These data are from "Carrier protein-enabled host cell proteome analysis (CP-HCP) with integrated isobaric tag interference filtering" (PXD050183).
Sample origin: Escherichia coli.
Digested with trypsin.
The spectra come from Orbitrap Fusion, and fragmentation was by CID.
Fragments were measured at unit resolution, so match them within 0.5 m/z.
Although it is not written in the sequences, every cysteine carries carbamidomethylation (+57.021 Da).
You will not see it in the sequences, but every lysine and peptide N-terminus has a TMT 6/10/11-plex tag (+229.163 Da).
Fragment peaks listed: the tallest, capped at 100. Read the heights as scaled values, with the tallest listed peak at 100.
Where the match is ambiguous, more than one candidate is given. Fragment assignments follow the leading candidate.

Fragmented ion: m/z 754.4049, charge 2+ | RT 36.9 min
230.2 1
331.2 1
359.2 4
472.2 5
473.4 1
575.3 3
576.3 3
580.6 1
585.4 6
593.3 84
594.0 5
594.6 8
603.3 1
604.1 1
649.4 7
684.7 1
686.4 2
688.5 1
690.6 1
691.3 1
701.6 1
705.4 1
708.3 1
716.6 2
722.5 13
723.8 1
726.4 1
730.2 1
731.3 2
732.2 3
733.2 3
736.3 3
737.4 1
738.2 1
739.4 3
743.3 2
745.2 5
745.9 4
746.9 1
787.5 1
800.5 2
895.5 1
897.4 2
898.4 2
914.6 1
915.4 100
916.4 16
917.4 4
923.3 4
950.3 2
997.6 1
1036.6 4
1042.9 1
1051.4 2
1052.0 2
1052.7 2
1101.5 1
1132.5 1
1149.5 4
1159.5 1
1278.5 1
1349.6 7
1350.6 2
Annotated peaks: 359.2: b1, 472.2: b2, 585.4: b3, 593.3: y5, 686.4: b4, 898.4: b6-NH3, 915.4: b6, 916.4: b6 M+1, 923.3: y8, 1036.6: y9, 1149.5: y10
Top hit: ELLTNDPFSSR
Confidence: 0.99
Competing matches: n/a
PTMs: only the fixed ones | Mass error: +4.7 ppm | Cleavages seen: 5 of 10 | Residues whose order the peaks leave open: N5-D6, P7-R11